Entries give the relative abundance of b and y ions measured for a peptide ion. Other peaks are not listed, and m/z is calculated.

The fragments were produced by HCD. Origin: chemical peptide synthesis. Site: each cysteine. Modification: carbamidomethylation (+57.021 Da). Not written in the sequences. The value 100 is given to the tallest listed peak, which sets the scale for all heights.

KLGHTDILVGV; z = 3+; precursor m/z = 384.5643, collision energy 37
118.086|100.0 y1
175.108|69.6 y2
326.674|80.2 b6(2+)
383.216|20.7 b7(2+)
436.267|21.8 b4
652.341|67.2 b6
765.425|43.5 b7

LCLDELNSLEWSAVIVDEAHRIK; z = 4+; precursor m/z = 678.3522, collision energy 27
147.113|2.7 y1
274.122|14.1 b2
387.206|3.7 b3
484.270|2.9 y8(2+)
502.233|4.6 b4
508.616|5.3 y13(3+)
540.812|8.0 y9(2+)
553.357|1.7 y4
589.325|1.7 y15(3+)
590.346|9.5 y10(2+)
625.864|17.3 y11(2+)
631.276|16.4 b5
669.380|44.7 y12(2+)
744.360|11.7 b6
753.437|5.8 y6
762.420|87.3 y13(2+)
826.941|100.0 y14(2+)
858.403|8.0 b7
868.464|4.3 y7
883.483|21.5 y15(2+)
926.999|18.8 y16(2+)
945.435|10.6 b8
967.532|5.8 y8
984.021|11.1 y17(2+)
1058.519|2.6 b9
1080.616|4.3 y9
1187.561|4.7 b10

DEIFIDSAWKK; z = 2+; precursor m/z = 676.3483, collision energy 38
147.113|7.3 y1
245.077|100.0 b2
275.208|17.3 y2
358.161|21.7 b3
424.237|1.0 y7(2+)
461.287|14.2 y3
497.771|1.6 y8(2+)
505.229|2.1 b4
532.324|3.3 y4
554.313|0.6 y9(2+)
618.313|0.7 b5
619.356|12.5 y5
734.383|16.8 y6
847.467|18.2 y7
994.536|19.0 y8
1107.620|2.8 y9

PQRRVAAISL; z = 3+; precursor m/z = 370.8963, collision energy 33
132.102|67.6 y1
219.134|25.3 y2
269.664|8.7 b4(2+)
319.198|3.4 b5(2+)
354.717|26.4 b6(2+)
382.220|6.1 b3
390.235|100.0 b7(2+)
446.777|26.2 b8(2+)
490.293|21.2 b9(2+)
708.426|2.3 b6
779.464|8.3 b7

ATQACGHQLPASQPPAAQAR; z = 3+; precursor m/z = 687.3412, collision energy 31
173.092|4.4 b2
175.119|5.6 y1
246.156|2.2 y2
301.151|3.1 b3
307.174|12.8 y6(2+)
355.701|59.0 y7(2+)
372.188|2.8 b4
445.252|3.4 y4
484.224|4.8 b9(2+)
516.289|3.9 y5
532.751|4.9 b10(2+)
547.291|2.7 y11(2+)
568.269|4.9 b11(2+)
611.785|2.6 b12(2+)
613.342|31.6 y6
710.394|100.0 y7
726.299|5.5 b7
838.453|3.1 y8
854.357|12.1 b8
925.485|6.2 y9
967.441|35.9 b9
996.522|2.7 y10
1093.575|8.3 y11
1135.531|4.6 b11
1222.563|1.8 b12
1350.622|8.1 b13